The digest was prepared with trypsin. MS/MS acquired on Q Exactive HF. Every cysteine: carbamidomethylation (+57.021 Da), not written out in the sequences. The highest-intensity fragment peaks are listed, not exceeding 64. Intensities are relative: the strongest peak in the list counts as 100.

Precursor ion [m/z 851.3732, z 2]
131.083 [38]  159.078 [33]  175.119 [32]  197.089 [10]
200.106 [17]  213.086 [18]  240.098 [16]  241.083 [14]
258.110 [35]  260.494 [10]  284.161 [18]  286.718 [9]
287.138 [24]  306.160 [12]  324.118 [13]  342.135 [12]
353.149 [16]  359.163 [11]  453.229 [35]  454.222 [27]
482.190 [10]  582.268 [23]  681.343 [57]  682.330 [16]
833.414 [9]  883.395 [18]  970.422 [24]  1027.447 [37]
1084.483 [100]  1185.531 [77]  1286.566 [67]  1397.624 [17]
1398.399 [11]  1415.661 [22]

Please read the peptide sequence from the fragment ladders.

From precursor m/z 851.3732 and charge 2+, the neutral mass comes to 1700.732 Da.

Starting from water plus a proton (19.018), the y series reads from the C-terminus:
y1 175.119: +156.101 = R
y2 306.160: +131.041 = M
y3 453.229: +147.069 = F
y4 582.268: +129.039 = E
y5 681.343: +99.075 = V
y7 883.395: +202.052 = a gap (could be D + S, in either order)
y8 970.422: +87.027 = S
y9 1027.447: +57.025 = G
y10 1084.483: +57.036 = G
y11 1185.531: +101.048 = T
y12 1286.566: +101.035 = T
What remains between the final y ion and the whole peptide (MH+)? 415.17 = a gap, not read here

b-ion series, N-terminus onward, starting at 1.007 (a proton):
b2 159.078: +158.071 = a gap (could be A + S, or G + T, in either order)
b3 287.138: +128.060 = Q

b 287.138 plus y 1286.566 differs from the neutral mass plus two protons by 129.04 = E

These singly charged ions give only part of the sequence: [gap 158.071]QETTGGS[gap 202.052]VEFMR.

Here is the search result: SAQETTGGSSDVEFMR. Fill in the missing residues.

The gap of 158.071 is SA, calculated 158.069.
The gap of 202.052 is SD, calculated 202.059.
The whole peptide comes to 1700.731 Da, against 1700.732 measured.

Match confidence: 0.99
Ions assigned:
ion	m/z
y10	1084.48
y11	1185.53
y12	1286.57
y5	681.34
a2	131.08
y9	1027.45
y3	453.23
int. QE	258.11
b2	159.08
y1	175.12
b3	287.14
y8	970.42
y4	582.27
y7	883.40
y13-H2O	1397.62
int. QE-H2O	240.10
y2	306.16